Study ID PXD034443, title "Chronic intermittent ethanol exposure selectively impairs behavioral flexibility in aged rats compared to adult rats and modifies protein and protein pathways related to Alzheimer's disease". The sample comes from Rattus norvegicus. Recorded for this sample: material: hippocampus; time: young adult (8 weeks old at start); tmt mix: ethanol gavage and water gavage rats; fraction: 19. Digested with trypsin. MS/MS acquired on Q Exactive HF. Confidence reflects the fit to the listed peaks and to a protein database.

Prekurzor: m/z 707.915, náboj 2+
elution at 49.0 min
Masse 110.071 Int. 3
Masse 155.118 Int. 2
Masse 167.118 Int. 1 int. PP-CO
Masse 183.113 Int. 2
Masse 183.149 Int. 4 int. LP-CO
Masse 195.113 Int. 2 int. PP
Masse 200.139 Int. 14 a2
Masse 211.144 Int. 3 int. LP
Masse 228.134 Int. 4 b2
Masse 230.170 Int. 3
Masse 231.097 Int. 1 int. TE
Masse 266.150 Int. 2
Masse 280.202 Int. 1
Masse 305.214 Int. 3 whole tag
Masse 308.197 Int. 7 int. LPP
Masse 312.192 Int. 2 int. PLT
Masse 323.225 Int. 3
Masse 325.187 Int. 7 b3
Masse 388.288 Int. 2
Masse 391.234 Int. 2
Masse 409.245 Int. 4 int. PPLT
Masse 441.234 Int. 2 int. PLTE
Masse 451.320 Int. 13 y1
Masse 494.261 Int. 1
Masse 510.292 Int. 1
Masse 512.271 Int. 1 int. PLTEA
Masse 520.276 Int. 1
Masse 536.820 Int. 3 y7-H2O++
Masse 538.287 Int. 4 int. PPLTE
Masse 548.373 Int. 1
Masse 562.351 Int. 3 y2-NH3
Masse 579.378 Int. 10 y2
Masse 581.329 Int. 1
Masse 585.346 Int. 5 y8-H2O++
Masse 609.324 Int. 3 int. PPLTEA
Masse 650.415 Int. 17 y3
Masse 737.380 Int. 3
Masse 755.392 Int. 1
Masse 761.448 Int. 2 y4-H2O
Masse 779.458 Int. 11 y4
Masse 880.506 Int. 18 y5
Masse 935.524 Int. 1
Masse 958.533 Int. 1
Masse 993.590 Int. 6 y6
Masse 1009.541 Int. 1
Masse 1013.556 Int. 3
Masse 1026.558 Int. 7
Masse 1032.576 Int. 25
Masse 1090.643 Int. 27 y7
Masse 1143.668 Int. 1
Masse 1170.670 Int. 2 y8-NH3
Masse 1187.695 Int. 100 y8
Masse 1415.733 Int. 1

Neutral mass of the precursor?
The neutral mass is 1413.815 Da, from (m/z − 1.00728) × 2.

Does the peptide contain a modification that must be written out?
Yes, the peptide has a TMTpro tag on K10.

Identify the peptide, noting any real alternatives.
1. NLPPLTEAQK(+304.21) 0.99

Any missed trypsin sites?
No site was missed.